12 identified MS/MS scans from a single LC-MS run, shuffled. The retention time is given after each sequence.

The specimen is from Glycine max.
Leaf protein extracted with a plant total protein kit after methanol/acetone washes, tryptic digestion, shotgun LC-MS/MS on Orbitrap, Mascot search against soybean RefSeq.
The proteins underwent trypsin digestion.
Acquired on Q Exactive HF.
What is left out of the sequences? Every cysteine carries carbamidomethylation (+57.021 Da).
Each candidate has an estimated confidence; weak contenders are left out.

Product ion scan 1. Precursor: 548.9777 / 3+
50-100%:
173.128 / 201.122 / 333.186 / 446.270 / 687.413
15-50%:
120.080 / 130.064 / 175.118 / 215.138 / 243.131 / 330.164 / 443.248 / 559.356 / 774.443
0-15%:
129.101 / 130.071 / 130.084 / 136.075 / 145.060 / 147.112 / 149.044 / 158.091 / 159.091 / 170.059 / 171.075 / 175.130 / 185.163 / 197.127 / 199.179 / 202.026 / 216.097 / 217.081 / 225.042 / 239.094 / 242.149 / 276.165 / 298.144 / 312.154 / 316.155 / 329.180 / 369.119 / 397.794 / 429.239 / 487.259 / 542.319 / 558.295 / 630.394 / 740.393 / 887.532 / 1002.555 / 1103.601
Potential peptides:
* SLELVTDLSGALLGTR: 99%
Explained peaks:
y2-17^2: 130.071
internal SG: 145.060
y1-17: 158.091
a2: 173.128
y1: 175.118
b2: 201.122
internal LE-28: 215.138
internal SGA: 216.097
internal TD: 217.081
internal GAL: 242.149
internal LE: 243.131
y2: 276.165
b3-18: 312.154
internal LSGA: 329.180
b3: 330.164
y3: 333.186
y4-17: 429.239
b4: 443.248
y4: 446.270
b5: 542.319
y5: 559.356
y6: 630.394
y7: 687.413
y8: 774.443
y9: 887.532
y10: 1002.555
y11: 1103.601
RT: 131.1 min

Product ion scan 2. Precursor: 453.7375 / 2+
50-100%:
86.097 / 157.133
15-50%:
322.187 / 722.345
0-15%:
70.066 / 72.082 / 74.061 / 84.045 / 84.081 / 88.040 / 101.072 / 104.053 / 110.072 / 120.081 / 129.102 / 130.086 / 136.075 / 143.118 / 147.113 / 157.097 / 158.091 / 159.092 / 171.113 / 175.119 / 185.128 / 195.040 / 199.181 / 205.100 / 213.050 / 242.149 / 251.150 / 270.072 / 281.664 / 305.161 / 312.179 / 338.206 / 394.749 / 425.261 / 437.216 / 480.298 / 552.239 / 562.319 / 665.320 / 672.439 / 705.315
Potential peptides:
* ALGIDDFR: 99%
Explained peaks:
imm(L/I): 86.097
imm(D): 88.040
imm(F): 120.081
internal LG-28: 143.118
a2: 157.133
y1-17: 158.091
internal LG: 171.113
y1: 175.119
b2: 185.128
b3: 242.149
y2-17: 305.161
y2: 322.187
y3: 437.216
y4: 552.239
y5: 665.320
y6-17: 705.315
y6: 722.345
RT: 83.8 min

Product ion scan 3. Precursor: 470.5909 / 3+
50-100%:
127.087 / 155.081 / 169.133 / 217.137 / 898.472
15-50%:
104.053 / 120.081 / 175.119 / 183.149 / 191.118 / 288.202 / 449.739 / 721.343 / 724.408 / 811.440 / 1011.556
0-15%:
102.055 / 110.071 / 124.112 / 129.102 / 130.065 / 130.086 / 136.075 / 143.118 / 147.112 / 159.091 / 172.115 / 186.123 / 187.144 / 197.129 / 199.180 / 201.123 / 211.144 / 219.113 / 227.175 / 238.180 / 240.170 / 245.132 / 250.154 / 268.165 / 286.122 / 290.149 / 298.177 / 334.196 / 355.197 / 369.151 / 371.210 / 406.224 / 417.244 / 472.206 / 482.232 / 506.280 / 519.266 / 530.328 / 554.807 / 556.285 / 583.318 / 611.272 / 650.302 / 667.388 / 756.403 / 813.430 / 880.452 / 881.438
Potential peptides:
* IMGPISSGHLELR: 99%
Explained peaks:
imm(E): 102.055
imm(M): 104.053
imm(H): 110.071
internal GP-28: 127.087
internal GP: 155.081
y1: 175.119
internal PI-28: 183.149
internal IS: 201.123
internal PI: 211.144
a2: 217.137
b2: 245.132
internal GPI: 268.165
internal MGP: 286.122
y2: 288.202
internal PIS: 298.177
y5^2: 334.196
internal GPIS: 355.197
internal SSGH: 369.151
y7^2: 406.224
y3: 417.244
y8^2: 449.739
y9^2: 506.280
y4: 530.328
y10^2: 554.807
y11^2: 583.318
y5: 667.388
y6: 724.408
y7: 811.440
y8-17: 881.438
y8: 898.472
y9: 1011.556
RT: 86.9 min

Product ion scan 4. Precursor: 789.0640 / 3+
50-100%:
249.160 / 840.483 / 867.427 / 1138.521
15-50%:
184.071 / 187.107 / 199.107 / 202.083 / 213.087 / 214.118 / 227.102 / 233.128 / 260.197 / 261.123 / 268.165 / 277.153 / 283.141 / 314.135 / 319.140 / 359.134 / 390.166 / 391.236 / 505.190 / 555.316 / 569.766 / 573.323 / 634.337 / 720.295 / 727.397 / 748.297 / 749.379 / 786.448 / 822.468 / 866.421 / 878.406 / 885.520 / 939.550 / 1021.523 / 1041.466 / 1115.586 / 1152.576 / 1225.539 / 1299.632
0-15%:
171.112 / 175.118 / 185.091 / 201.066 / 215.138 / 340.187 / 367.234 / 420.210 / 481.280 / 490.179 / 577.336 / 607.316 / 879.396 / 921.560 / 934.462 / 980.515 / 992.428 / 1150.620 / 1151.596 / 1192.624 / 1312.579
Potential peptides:
* KLTETPGLVNSSPYEDGWMIK: 99%
Explained peaks:
y2: 260.197
internal PGL: 268.165
internal DGW: 359.134
internal PGLV: 367.234
internal PYE: 390.166
y3: 391.236
internal PYED: 505.190
b5-18: 555.316
y9^2: 569.766
b5: 573.323
y5: 634.337
b7: 727.397
internal PYEDGW: 748.297
b8-18: 822.468
b8: 840.483
b16^2: 866.421
y7: 878.406
b9: 939.550
y8: 1041.466
y9: 1138.521
y10: 1225.539
y11: 1312.579
RT: 104.2 min

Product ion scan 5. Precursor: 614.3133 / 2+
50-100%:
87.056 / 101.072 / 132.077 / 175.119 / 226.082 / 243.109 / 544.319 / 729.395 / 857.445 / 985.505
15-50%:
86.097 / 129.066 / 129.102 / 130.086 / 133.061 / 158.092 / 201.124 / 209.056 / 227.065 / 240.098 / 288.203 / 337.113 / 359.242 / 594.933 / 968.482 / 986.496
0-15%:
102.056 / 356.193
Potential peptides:
* NQQQNANAALR: 99%
Explained peaks:
imm(L/I): 86.097
a1: 87.056
imm(Q): 101.072
y1-17: 158.092
y1: 175.119
b2-17: 226.082
b2: 243.109
y2: 288.203
y3: 359.242
y5: 544.319
y7: 729.395
y8: 857.445
y9-17: 968.482
y9: 985.505
RT: 37.9 min

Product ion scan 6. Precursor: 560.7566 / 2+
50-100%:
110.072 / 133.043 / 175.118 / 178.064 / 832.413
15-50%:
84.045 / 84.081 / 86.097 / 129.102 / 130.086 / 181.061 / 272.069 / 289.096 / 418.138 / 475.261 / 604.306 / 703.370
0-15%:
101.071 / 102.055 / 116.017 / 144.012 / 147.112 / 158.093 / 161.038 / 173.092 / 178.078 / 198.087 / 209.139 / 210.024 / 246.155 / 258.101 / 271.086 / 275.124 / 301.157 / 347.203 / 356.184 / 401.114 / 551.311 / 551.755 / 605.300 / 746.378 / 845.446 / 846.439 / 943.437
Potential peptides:
* CQEVEQTAR: 99%
Explained peaks:
imm(E-18): 84.045
imm(Q): 101.071
imm(E): 102.055
a1: 133.043
y1-17: 158.093
internal TA: 173.092
y1: 175.118
y2: 246.155
b2-18: 271.086
b2-17: 272.069
b2: 289.096
y3: 347.203
b3-17: 401.114
b3: 418.138
y4: 475.261
precursor-18^2: 551.755
y5: 604.306
y6: 703.370
y7: 832.413
y8-17: 943.437
RT: 33.0 min

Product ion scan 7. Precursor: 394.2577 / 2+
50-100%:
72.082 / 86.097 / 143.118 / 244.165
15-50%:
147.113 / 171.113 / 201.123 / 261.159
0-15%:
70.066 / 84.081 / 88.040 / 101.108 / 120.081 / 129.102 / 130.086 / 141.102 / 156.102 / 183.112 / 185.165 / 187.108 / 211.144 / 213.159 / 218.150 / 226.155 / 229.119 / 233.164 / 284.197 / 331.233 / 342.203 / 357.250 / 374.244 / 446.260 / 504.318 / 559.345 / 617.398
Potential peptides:
* AVLFIPK: 99%
Explained peaks:
imm(P): 70.066
imm(V): 72.082
imm(K-17): 84.081
imm(L/I): 86.097
imm(K): 101.108
imm(F): 120.081
y1-18: 129.102
y1-17: 130.086
a2: 143.118
y1: 147.113
b2: 171.113
internal VL-28: 185.165
internal IP: 211.144
internal VL: 213.159
y2-18: 226.155
internal LF-28: 233.164
y2: 244.165
internal LF: 261.159
b3: 284.197
y3: 357.250
internal LFI: 374.244
y4: 504.318
y5: 617.398
RT: 85.0 min

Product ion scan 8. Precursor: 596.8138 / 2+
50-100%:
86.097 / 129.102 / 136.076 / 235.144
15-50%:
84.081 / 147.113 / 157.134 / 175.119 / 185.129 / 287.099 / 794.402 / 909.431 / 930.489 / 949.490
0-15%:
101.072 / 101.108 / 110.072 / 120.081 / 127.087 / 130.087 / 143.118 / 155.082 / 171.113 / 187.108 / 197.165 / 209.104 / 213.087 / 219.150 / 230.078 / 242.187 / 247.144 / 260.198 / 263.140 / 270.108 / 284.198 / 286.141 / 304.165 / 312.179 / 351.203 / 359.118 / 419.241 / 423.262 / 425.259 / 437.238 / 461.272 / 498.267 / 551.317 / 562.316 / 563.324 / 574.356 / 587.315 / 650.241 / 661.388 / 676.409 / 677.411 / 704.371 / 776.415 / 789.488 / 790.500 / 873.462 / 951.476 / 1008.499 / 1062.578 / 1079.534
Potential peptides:
* YVGPDSIGSGIK: 99%
Explained peaks:
imm(K-17): 84.081
imm(L/I): 86.097
imm(K): 101.108
internal GP-28: 127.087
y1-18: 129.102
y1-17: 130.087
imm(Y): 136.076
internal IG-28: 143.118
y1: 147.113
internal GP: 155.082
internal IG: 171.113
internal PD: 213.087
a2: 235.144
y2-18: 242.187
y2: 260.198
b2: 263.140
internal GPD: 270.108
y9^2: 437.238
y5: 461.272
y6: 574.356
y7: 661.388
y8: 776.415
y9: 873.462
y10: 930.489
RT: 71.3 min

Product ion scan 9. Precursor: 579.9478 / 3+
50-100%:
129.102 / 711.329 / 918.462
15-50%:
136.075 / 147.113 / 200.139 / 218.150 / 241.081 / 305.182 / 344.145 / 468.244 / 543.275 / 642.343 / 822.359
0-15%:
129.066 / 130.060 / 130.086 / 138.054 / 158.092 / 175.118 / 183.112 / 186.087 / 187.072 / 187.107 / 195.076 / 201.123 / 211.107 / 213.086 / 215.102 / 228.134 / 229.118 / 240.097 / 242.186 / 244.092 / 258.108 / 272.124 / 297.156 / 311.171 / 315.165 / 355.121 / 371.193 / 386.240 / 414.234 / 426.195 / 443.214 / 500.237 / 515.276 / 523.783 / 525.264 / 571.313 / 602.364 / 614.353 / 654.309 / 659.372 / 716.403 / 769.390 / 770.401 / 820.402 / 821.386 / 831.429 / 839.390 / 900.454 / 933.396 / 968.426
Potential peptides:
* AKDVEVQEQGGEYSAK: 99%
Explained peaks:
y1-18: 129.102
y1-17: 130.086
imm(Y): 136.075
y1: 147.113
internal QG-28: 158.092
b2-17: 183.112
internal QG: 186.087
internal GE: 187.072
internal DV-28: 187.107
b2: 200.139
y2-17: 201.123
internal VE-18: 211.107
internal DV: 215.102
y2: 218.150
internal VQ: 228.134
internal VE: 229.118
internal QE-18: 240.097
internal GGE: 244.092
internal QE: 258.108
b3-18: 297.156
y3: 305.182
b3: 315.165
internal DVE: 344.145
a4: 386.240
b4: 414.234
internal DVEV: 443.214
y4: 468.244
b5-18: 525.264
b5: 543.275
a6: 614.353
b6: 642.343
y6: 654.309
y7: 711.329
b7: 770.401
y8-18: 821.386
y8-17: 822.359
y8: 839.390
y9: 968.426
RT: 46.5 min

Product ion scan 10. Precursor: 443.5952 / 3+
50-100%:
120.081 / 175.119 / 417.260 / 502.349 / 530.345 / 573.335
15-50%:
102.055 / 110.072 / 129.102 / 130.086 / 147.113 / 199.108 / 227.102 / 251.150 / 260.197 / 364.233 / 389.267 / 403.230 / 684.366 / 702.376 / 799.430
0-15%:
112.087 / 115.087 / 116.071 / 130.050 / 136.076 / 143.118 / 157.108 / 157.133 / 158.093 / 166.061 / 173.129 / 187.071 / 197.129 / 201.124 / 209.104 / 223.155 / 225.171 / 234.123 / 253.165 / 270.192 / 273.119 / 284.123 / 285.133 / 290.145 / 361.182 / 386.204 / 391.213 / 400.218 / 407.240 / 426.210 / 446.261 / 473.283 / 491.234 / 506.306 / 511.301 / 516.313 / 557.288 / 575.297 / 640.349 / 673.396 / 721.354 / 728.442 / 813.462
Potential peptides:
* RIFLPEGLLDR: 99%
Explained peaks:
imm(E): 102.055
imm(R-17): 112.087
imm(F): 120.081
y1-18: 157.108
y1-17: 158.093
y1: 175.119
internal EG: 187.071
internal PE-28: 199.108
internal PE: 227.102
b2-17: 253.165
b2: 270.192
y2-17: 273.119
internal PEG: 284.123
y2: 290.145
y3-17: 386.204
a3: 389.267
y7-18^2: 391.213
y7^2: 400.218
y3: 403.230
b3: 417.260
a4: 502.349
y4: 516.313
b4: 530.345
y5: 573.335
y6-18: 684.366
y6: 702.376
y7: 799.430
b7: 813.462
RT: 105.0 min

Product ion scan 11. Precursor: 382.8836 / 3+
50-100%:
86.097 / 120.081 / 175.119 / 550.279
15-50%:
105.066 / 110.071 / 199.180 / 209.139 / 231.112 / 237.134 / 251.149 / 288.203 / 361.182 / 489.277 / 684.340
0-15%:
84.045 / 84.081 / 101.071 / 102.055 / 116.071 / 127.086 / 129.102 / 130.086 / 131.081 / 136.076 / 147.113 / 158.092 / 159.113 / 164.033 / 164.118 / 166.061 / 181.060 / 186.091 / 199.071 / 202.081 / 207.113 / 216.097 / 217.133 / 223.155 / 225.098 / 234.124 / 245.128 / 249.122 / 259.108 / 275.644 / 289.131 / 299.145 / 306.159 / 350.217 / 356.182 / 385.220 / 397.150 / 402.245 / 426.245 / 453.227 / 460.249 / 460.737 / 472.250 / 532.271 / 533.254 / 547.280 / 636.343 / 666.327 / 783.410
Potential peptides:
* LLHVHSVADR: 99%
Explained peaks:
imm(L/I): 86.097
imm(H): 110.071
y1-17: 158.092
y1: 175.119
a2: 199.180
internal LHV: 350.217
y3: 361.182
y4: 460.249
y8^2: 460.737
y5: 547.280
y6-18: 666.327
y6: 684.340
y7: 783.410
RT: 48.4 min

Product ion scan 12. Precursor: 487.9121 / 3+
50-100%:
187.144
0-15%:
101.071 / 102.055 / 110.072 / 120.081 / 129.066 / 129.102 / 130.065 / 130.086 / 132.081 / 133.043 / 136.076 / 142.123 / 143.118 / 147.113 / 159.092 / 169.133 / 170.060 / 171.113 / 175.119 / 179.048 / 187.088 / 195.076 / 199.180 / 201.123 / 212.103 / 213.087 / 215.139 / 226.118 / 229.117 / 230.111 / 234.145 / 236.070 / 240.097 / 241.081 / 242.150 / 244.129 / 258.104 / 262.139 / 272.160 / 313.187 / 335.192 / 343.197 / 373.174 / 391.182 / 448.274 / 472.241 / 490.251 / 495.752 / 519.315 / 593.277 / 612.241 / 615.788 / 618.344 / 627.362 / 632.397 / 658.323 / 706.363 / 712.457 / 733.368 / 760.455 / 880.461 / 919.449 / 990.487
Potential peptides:
* TIQEAWDKVEDK: 99%
Explained peaks:
imm(Q): 101.071
imm(E): 102.055
y1-18: 129.102
y1-17: 130.086
y1: 147.113
imm(W): 159.092
y3-18^2: 187.088
a2: 187.144
internal VE-28: 201.123
b2: 215.139
internal VE: 229.117
internal IQ: 242.150
y2-18: 244.129
y2: 262.139
b3: 343.197
y3-18: 373.174
y3: 391.182
b4: 472.241
y4: 490.251
y8^2: 495.752
y10-17^2: 615.788
y5: 618.344
y6: 733.368
y7: 919.449
y8: 990.487
RT: 77.0 min